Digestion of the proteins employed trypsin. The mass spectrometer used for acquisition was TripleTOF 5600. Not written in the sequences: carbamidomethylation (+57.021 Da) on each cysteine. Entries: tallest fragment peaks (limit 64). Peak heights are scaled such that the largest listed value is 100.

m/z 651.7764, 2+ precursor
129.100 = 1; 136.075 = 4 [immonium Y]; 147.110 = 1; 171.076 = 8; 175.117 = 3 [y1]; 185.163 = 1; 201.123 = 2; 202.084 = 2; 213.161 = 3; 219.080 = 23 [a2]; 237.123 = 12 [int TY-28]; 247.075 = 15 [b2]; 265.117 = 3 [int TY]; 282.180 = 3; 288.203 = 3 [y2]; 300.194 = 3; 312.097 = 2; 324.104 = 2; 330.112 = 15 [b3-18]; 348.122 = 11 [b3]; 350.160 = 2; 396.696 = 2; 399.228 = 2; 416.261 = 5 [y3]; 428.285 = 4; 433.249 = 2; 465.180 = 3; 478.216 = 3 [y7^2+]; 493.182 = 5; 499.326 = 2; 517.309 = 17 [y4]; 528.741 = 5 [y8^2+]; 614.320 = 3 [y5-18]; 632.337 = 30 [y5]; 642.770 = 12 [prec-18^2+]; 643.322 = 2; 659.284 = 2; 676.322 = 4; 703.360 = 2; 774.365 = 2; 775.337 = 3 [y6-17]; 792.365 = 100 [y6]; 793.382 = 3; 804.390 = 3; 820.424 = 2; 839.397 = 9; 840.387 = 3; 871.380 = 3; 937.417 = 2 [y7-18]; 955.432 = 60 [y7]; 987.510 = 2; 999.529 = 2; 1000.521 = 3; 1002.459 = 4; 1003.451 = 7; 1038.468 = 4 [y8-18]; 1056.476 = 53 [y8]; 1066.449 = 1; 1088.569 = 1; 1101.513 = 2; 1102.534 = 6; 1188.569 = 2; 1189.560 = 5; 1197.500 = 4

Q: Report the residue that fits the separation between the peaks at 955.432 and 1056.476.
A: Delta = 101.044; match: threonine (T) (residue mass 101.048).

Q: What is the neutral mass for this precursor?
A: A neutral mass of 1301.538 Da follows from (m/z − 1.00728) × 2.

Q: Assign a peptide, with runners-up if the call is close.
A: DMTYCDTQLR
Estimated probability: 0.99